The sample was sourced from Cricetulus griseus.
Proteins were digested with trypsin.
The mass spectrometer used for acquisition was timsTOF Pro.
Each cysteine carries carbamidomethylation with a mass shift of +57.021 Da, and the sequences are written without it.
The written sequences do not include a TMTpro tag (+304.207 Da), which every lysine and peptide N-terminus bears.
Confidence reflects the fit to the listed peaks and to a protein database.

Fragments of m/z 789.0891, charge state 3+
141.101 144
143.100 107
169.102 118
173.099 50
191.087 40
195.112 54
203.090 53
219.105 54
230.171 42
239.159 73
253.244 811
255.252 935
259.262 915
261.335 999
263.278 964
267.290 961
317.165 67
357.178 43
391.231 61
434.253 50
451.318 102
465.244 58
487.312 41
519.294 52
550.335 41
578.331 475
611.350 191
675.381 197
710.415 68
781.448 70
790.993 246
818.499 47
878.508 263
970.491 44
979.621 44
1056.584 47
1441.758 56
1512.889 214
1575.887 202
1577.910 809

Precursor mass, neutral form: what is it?
The neutral mass is 2364.245 Da, from (m/z − 1.00728) × 3.

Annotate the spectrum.
y1 451.32
y2 611.35
y3 710.42
y4 781.45
y4^2+ 391.23
y5 878.51
b1 465.24
b2 578.33
b3 675.38
a2 550.34

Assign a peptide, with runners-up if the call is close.
- CLPPPVSMAETPAVCK (prob. 99%)

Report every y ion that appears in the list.
y1, y2, y3, y4 and y5.

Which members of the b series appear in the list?
b1, b2 and b3.

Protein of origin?
2-hydroxyacyl-CoA lyase 1 (Hacl1, A0A9J7F2L4), residues 187 to 202 (not unique: other genes encoding it, 1).

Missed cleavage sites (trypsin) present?
Zero.